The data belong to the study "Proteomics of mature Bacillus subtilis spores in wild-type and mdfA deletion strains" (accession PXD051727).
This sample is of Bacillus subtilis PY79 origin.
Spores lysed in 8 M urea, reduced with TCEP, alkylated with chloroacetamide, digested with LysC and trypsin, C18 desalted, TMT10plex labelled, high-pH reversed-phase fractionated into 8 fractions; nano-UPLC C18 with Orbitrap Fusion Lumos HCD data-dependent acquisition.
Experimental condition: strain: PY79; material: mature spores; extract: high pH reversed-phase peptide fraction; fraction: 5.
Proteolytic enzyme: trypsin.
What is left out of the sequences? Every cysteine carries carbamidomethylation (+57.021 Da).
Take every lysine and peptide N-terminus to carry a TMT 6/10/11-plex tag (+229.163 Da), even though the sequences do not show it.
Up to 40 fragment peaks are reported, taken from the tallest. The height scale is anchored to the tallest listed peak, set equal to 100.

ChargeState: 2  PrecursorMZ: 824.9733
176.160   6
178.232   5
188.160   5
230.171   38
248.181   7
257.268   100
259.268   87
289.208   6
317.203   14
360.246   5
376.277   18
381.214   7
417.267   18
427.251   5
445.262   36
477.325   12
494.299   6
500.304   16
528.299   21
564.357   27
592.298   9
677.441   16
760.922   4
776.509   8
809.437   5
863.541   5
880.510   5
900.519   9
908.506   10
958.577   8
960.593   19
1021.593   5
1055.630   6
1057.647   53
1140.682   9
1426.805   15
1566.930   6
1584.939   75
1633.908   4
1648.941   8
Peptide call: SQM[+15.9949]PPSVISTK
Estimated probability: 0.99
Alternative assignments: none found
Modifications: oxidation on M3; Elemental formula: C66[13C]8H127N15[15N]2O22S; Mass error: +3.0 ppm; Intensity explained: 49%; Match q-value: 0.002; Protein match: Uncharacterized protein YuzM (yuzM, C0H3R1); Species: Bacillus subtilis; Observed mass: 1647.932 Da; Order taken from the database: none
Identified fragments:
* 230.171 = whole tag
* 289.208 = a1
* 317.203 = b1
* 376.277 = y1
* 381.214 = int(PPSV)
* 417.267 = a2
* 427.251 = b2-H2O
* 445.262 = b2
* 477.325 = y2
* 494.299 = int(PPSVI)
* 528.299 = b3-CH4SO
* 564.357 = y3
* 592.298 = b3
* 677.441 = y4
* 776.509 = y5
* 809.437 = b6-CH4SO
* 863.541 = y6
* 908.506 = b7-CH4SO
* 960.593 = y7
* 1021.593 = b8-CH4SO
* 1057.647 = y8
* 1140.682 = y9-CH4SO
* 1648.941 = parent